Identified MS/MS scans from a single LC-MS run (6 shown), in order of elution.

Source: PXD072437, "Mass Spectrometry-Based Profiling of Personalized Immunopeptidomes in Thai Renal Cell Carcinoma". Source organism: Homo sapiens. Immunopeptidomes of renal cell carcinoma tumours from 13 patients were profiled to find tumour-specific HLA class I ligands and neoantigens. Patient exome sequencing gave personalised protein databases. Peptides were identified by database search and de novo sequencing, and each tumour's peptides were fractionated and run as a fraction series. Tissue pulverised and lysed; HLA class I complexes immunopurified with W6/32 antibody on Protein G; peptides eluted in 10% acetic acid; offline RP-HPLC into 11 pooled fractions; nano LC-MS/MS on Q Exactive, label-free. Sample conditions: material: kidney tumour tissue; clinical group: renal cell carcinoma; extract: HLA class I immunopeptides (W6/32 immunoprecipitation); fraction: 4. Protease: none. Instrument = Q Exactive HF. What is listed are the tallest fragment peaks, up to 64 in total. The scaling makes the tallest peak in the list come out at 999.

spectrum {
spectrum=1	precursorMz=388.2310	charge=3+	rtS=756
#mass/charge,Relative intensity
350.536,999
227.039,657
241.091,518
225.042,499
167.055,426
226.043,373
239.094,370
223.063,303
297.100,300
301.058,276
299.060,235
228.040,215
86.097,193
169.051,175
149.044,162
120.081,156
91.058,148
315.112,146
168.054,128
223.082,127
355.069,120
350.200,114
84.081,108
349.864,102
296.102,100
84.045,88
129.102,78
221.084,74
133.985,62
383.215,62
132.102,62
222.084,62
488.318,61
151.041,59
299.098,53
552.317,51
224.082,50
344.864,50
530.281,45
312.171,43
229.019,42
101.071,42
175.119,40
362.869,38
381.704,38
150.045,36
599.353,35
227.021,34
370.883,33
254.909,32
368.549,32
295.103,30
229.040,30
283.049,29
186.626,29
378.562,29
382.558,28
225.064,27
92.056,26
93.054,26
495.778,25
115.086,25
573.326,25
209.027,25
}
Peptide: RRSFQSLRL (very likely, 90%)
Molecular formula: C50H87N19O13
Calculated mass: 1161.6731 Da
Mass error: -1.6 ppm
Protein match: Phosphatidylinositol-3,5-bisphosphate 3-phosphatase MTMR3 (MTMR3, Q13615)
Protein positions: 356-364
Peak annotations: 84.05: Imm-Q-17, 86.10: Imm-L/I, 101.07: Imm-Q, 120.08: Imm-F, 132.10: y1, 381.70: b6^2, 382.56: p-17^3, 383.22: b3-17, 488.32: y4, 530.28: b4-17, 599.35: y5-17

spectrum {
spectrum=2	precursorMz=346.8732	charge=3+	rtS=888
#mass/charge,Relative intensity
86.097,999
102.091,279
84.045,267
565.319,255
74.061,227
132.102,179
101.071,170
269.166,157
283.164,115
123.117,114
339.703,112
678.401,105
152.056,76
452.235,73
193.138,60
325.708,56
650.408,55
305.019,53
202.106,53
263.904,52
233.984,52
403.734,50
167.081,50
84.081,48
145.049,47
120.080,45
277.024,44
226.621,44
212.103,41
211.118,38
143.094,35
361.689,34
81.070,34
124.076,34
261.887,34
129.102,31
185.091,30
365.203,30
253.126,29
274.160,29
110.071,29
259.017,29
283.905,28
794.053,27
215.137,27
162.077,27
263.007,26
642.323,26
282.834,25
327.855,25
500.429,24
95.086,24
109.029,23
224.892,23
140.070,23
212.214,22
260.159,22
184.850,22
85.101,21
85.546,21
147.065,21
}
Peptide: ARHSLLQTL (near certain, 99%)
Molecular formula: C45H79N15O13
Calculated mass: 1037.5982 Da
Mass error: -0.4 ppm
Protein match: Ran GTPase-activating protein 1 (RANGAP1, P46060)
Protein positions: 576-584
Peak annotations: 74.06: Imm-T, 84.05: Imm-Q-17, 86.10: Imm-L/I, 101.07: Imm-Q, 110.07: Imm-H, 132.10: y1, 211.12: b2-17, 215.14: y2-18, 226.62: b4^2, 274.16: b5-18^2, 283.16: b5^2, 339.70: b6^2, 365.20: b3, 403.73: b7^2, 452.24: b4, 565.32: b5, 650.41: a6, 678.40: b6

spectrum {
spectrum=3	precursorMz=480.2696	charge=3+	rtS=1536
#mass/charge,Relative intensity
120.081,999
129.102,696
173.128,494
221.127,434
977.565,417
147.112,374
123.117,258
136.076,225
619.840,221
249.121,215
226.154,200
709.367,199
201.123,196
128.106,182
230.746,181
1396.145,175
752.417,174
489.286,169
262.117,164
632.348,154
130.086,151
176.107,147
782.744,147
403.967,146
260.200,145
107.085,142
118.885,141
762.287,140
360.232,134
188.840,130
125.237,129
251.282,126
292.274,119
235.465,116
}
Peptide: VTFNPKYDTLLK (very likely, 90%)
Molecular formula: C68H107N15O19
Calculated mass: 1437.7868 Da
Mass error: +0.1 ppm
Protein match: Methionine aminopeptidase 2 (METAP2, P50579)
Protein positions: 267-278
Peak annotations: 120.08: Imm-F, 129.10: y1-18, 130.09: y1-17, 136.08: Imm-Y, 147.11: y1, 173.13: a2, 201.12: b2, 221.13: TF-28 internal, 226.15: PK internal, 249.12: TF internal, 262.12: FN internal, 489.29: y8^2, 619.84: y10^2, 752.42: y6, 977.57: y8

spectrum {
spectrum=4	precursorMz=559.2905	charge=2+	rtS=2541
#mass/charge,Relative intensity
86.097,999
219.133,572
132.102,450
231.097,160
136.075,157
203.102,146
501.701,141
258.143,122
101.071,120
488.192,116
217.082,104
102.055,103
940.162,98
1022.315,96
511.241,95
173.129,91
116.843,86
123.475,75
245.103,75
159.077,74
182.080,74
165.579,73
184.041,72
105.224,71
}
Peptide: TEEQLQGLSL (very likely, 90%)
Molecular formula: C47H80N12O19
Calculated mass: 1116.5663 Da
Mass error: +0.2 ppm
Protein match: SAM and SH3 domain-containing protein 3 (SASH3, O75995)
Protein positions: 367-376
Peak annotations: 86.10: Imm-L/I, 101.07: Imm-Q, 102.06: Imm-E, 132.10: y1, 203.10: a2, 219.13: y2, 231.10: b2, 258.14: GLS internal, 488.19: b4

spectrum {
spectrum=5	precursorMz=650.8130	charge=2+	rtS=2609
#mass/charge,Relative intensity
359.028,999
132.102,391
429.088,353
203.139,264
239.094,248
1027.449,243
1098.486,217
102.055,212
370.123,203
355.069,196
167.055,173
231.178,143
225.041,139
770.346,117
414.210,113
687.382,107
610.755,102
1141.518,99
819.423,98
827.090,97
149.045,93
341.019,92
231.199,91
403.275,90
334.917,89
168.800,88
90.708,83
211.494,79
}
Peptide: (pyro)-QEELMRQEAAL (near certain, 99%)
Molecular formula: C54H89N15O20S
Calculated mass: 1299.6129 Da
Mass error: -1.1 ppm
Protein match: WW domain-containing transcription regulator protein 1 (WWTR1, Q9GZV5)
Protein positions: 251-261
Peak annotations: 102.06: Imm-E, 132.10: y1, 203.14: y2, 370.12: b3, 414.21: RQE internal, 687.38: y6, 770.35: b6, 1027.45: b8, 1098.49: b9

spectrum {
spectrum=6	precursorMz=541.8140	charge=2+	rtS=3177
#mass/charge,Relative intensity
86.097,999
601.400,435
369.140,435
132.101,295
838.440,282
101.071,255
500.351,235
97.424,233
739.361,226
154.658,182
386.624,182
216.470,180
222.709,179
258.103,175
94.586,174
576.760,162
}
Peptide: (pyro)-QEQITRVLL (near certain, 99%)
Molecular formula: C48H83N13O15
Calculated mass: 1081.6132 Da
Mass error: +0.3 ppm
Protein match: CCR4-NOT transcription complex subunit 1 (CNOT1, A5YKK6)
Protein positions: 2301-2309
Peak annotations: 86.10: Imm-L/I, 101.07: Imm-Q, 132.10: y1, 369.14: b3, 500.35: y4, 601.40: y5, 739.36: b6, 838.44: b7